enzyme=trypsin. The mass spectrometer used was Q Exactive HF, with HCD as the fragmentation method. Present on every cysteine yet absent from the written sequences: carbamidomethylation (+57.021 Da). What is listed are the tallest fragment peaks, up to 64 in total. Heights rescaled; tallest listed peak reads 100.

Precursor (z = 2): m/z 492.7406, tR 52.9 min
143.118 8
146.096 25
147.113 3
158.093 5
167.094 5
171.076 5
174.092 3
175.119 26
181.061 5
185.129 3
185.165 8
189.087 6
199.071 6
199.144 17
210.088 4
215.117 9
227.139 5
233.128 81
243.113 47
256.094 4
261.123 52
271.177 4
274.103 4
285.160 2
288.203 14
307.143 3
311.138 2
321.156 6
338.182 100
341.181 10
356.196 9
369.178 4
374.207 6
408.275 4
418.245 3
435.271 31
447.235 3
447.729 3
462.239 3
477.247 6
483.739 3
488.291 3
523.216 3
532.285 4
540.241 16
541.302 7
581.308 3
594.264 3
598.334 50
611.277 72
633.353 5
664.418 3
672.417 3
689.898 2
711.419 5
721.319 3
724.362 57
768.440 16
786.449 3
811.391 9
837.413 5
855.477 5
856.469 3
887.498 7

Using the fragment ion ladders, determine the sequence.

For precursor m/z 492.7406 and charge 2+: neutral mass 983.467 Da.

For the y series, read from the C-terminus and start from water plus a proton (19.018):
y1 175.119: +156.101 = R
y2 338.182: +163.063 = Y
y4 540.241: +202.059 = a gap that could be A + M, or D + S
y5 611.277: +71.036 = A
y6 724.362: +113.085 = L/I
y7 811.391: +87.029 = S
Subtracting the last y ion from MH+: 173.08 = F with the terminal +26.02

b ions, from the N-terminus, starting at a proton (1.007):
b1 174.092: +173.085 = F with the terminal +26.02
b2 261.123: +87.031 = S
b3 374.207: +113.084 = L/I

Combined: [+26.0157]-FSLA[202.059]YR. These steps give only the mass of each gap. L stands for leucine or isoleucine, which have the same mass.

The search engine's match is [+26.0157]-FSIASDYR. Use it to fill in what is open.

202.059: SD, 202.059 by calculation
The peptide's calculated mass is 983.471 Da.

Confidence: 90%
Fragment annotation: 146.10 a1 | 158.09 y1-NH3 | 174.09 b1 | 175.12 y1 | 185.13 int IA | 233.13 a2 | 243.11 b2-H2O | 256.09 int ASD-H2O | 261.12 b2 | 274.10 int ASD | 321.16 y2-NH3 | 338.18 y2 | 356.20 b3-H2O | 374.21 b3 | 483.74 precursor-H2O++ | 523.22 y4-NH3 | 540.24 y4 | 611.28 y5 | 724.36 y6 | 811.39 y7